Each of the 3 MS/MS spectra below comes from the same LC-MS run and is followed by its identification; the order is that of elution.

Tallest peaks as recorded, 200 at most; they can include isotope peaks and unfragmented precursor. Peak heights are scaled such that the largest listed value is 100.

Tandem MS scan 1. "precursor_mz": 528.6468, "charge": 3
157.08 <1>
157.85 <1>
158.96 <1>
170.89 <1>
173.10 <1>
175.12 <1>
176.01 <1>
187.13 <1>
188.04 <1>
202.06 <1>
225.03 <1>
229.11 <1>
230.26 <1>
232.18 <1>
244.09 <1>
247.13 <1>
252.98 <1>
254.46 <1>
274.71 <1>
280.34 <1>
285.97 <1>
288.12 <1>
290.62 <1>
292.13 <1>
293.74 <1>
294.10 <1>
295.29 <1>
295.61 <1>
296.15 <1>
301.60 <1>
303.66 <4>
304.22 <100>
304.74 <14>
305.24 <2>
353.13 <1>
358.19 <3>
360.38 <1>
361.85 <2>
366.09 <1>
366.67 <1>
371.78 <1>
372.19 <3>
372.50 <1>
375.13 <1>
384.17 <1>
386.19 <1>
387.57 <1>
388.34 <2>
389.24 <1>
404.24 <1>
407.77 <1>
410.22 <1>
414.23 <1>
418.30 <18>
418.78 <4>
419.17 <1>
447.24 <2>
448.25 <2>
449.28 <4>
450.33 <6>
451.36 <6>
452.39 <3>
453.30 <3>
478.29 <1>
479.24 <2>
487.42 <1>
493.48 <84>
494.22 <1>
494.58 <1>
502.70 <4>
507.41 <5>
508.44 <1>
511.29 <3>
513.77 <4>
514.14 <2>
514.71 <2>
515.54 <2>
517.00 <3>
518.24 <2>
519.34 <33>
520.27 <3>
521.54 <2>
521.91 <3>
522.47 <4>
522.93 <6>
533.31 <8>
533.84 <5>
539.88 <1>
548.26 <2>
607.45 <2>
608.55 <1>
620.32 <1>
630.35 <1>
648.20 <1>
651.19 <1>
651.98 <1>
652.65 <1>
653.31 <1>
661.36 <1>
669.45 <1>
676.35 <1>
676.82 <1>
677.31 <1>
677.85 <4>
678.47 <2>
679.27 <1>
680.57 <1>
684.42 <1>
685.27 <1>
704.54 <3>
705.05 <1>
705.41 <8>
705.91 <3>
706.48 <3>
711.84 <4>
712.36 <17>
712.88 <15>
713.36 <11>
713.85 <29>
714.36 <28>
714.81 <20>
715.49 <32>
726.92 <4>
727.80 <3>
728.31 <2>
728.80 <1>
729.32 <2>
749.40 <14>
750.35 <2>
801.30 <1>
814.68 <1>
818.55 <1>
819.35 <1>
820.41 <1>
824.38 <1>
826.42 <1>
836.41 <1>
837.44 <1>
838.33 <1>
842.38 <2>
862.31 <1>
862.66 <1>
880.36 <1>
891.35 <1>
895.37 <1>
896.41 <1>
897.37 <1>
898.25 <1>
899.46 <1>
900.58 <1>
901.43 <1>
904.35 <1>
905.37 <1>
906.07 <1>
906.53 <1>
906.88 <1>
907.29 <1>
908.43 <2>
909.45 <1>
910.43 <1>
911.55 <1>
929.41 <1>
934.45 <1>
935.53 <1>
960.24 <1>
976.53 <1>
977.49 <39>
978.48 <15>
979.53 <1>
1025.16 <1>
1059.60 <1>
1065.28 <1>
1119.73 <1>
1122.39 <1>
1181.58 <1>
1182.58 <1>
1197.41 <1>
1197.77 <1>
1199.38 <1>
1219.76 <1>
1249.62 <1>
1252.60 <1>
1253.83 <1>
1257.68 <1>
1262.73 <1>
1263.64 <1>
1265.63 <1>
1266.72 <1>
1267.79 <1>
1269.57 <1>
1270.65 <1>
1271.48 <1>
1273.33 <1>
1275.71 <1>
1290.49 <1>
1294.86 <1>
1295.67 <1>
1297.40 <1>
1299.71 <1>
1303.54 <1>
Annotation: y2 at 607.45 | y2(2+) at 304.22 | y4(2+) at 418.30 | y6(2+) at 533.31 | b2 at 519.34 | b4 at 749.40 | b6 at 977.49 | y3-H2O at 704.54 | b7(2+) or y3-NH3 at 705.41 | prec-H2O(3+) at 522.93 | b2 isotope at 520.27 | y2 isotope at 608.55 | b4 isotope at 750.35 | b6 isotope at 978.48
Candidate: [TMTpro]-VDTEIDK[TMTpro]R
Estimated confidence: 0.99

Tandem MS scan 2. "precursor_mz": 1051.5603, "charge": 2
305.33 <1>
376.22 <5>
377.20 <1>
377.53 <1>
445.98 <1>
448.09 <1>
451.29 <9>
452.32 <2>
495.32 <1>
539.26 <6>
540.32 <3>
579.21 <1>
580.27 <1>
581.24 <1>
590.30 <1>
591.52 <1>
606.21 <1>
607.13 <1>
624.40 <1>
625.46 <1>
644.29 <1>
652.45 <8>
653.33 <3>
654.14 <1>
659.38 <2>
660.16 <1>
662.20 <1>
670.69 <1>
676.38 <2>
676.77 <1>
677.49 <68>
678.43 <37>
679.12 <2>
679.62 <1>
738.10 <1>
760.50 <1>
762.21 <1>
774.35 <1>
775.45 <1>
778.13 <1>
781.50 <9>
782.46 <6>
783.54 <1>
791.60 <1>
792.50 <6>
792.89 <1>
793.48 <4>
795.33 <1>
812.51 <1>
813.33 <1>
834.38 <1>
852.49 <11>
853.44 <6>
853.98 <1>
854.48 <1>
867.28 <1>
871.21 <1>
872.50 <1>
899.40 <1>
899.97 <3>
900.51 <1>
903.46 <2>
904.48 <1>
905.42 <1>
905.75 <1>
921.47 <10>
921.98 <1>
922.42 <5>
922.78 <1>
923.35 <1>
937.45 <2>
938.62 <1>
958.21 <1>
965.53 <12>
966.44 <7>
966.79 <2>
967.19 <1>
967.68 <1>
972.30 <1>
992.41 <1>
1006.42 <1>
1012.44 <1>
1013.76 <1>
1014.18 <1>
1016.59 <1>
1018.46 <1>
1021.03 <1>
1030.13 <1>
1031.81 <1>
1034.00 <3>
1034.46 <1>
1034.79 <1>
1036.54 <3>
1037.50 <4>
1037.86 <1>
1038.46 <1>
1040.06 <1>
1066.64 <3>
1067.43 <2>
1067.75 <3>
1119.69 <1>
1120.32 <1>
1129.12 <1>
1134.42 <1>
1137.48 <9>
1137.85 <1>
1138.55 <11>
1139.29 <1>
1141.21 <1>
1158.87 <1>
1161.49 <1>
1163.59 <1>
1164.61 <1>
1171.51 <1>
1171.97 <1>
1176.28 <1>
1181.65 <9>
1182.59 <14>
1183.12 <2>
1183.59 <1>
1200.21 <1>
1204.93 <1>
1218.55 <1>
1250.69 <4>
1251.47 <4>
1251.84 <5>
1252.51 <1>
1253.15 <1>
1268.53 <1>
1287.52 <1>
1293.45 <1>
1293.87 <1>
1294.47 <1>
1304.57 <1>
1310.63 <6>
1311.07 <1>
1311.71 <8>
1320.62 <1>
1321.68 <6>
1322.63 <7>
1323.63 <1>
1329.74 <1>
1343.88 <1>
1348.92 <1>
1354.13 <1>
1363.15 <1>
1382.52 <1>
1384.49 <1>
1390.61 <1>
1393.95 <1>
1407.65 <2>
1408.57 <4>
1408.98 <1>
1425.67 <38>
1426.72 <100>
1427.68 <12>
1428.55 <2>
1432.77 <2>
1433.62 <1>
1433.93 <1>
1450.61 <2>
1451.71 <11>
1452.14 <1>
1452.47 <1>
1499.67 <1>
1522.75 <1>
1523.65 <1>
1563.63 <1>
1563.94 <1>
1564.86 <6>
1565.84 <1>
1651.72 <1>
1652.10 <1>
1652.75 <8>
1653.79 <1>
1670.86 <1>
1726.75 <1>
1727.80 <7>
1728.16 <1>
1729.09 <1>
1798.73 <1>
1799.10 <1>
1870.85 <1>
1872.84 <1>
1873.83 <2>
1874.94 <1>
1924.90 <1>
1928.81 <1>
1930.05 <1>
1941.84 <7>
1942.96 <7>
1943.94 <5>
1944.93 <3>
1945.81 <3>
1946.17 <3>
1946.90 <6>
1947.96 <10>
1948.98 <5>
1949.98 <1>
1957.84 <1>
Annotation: y1 at 451.29 | y3 at 677.49 | y4 at 792.50 | y5 at 921.47 | y6 at 1036.54 | y7 at 1137.48 | y8 at 1250.69 | y9 at 1321.68 | y10 at 1450.61 | b1 at 376.22 | b2 at 539.26 | b3 at 652.45 | b4 at 781.50 | b5 at 852.49 | b6 at 965.53 | b7 at 1066.64 | b8 at 1181.65 | b9 at 1310.63 | b10 at 1425.67 | b1 isotope at 377.20 | y1 isotope at 452.32 | b2 isotope at 540.32 | b3 isotope at 653.33 | y3 isotope at 678.43 | b5 isotope at 853.44 | b6 isotope at 966.44
Candidate: [TMTpro]-AYIEALTDEDPEK[TMTpro]
Estimated confidence: 0.99

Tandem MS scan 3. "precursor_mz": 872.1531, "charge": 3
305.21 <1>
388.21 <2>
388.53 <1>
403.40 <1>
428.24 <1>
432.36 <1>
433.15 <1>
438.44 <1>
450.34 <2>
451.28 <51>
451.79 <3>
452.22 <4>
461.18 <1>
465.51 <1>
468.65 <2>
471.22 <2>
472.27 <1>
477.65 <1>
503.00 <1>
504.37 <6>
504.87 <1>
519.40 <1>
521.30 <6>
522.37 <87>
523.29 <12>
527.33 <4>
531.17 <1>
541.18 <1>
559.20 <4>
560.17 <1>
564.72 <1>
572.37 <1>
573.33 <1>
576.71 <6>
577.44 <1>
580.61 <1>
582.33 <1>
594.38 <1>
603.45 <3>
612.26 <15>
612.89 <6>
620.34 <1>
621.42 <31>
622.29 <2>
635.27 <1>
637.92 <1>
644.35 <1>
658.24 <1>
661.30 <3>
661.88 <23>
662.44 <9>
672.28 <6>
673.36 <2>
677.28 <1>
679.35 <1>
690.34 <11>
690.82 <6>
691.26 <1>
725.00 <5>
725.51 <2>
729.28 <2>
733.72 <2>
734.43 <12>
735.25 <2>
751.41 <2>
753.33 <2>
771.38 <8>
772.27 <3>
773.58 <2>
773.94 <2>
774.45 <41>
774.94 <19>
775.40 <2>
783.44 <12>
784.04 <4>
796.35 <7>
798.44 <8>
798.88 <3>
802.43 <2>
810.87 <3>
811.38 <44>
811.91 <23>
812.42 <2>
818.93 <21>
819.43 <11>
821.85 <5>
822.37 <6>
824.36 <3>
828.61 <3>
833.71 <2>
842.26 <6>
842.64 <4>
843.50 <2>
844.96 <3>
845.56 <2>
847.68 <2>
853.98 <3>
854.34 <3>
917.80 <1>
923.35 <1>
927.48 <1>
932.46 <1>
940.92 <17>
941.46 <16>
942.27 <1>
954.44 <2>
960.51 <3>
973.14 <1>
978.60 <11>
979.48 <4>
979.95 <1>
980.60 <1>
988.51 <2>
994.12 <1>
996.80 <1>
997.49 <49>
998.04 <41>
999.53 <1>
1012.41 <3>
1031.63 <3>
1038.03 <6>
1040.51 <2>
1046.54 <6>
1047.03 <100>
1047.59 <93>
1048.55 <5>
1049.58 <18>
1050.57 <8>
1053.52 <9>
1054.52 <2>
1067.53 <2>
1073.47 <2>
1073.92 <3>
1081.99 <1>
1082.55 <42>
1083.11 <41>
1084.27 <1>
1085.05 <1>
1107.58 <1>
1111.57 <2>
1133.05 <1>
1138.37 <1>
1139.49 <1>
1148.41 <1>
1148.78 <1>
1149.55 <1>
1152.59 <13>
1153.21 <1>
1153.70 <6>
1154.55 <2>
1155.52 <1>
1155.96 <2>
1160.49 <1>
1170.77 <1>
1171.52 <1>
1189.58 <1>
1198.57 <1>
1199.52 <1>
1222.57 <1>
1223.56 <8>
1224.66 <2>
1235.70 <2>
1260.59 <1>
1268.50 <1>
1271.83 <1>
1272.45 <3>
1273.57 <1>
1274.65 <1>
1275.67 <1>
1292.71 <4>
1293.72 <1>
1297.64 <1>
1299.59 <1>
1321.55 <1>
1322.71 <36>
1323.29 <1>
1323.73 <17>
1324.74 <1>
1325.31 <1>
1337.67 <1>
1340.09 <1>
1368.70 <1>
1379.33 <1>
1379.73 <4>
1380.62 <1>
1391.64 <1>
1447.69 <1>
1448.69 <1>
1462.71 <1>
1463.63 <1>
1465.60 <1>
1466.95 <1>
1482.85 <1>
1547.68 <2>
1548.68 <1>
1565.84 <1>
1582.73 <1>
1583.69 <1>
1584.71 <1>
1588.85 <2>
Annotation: y1 at 451.28 | y2 at 522.37 | y3 at 621.42 | y4 at 734.43 | y6 at 978.60 | y7 at 1049.58 | y9 at 1235.70 | y10 at 1292.71 | b2 at 612.26 | b4 at 796.35 | b7 at 1053.52 | b8 at 1152.59 | b9 at 1223.56 | b10 at 1322.71 | b10(2+) at 661.88 | b11 at 1379.73 | b11(2+) at 690.34 | b13(2+) at 783.44 | b14(2+) at 818.93 | b16(2+) at 940.92 | b17(2+) at 997.49 | b18(2+) at 1047.03 | b19(2+) at 1082.55 | y2-H2O at 504.37 | y3-H2O at 603.45 | y5-H2O at 845.56 | y6-H2O at 960.51 | y7-H2O at 1031.63 | b13-H2O(2+) at 774.45 | b17-H2O(2+) at 988.51 | b18-H2O(2+) at 1038.03 | y2 isotope at 523.29 | y3 isotope at 622.29 | y4 isotope at 735.25 | y6 isotope at 979.48 | y7 isotope at 1050.57 | b7 isotope at 1054.52 | b9 isotope at 1224.66 | y10 isotope at 1293.72 | b11 isotope at 1380.62
Candidate: [TMTpro]-C[Carbamidomethyl]M[Oxidation]AISAVVAVGSVADELVAK[TMTpro]
Estimated confidence: 0.99

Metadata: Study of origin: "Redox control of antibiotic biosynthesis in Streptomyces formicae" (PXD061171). Sampled organism(s): Streptomyces formicae. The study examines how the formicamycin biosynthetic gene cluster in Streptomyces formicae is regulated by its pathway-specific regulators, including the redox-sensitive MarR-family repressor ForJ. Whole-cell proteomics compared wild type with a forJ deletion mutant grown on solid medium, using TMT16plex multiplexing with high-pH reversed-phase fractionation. Sample details: material: whole-cell biomass; medium: SFM agar; time: 5 days growth. The digestion used trypsin. Mass spectrometer: Orbitrap Eclipse. Fragmentation method: CID. The fragment scans are low resolution (about ±0.5 m/z).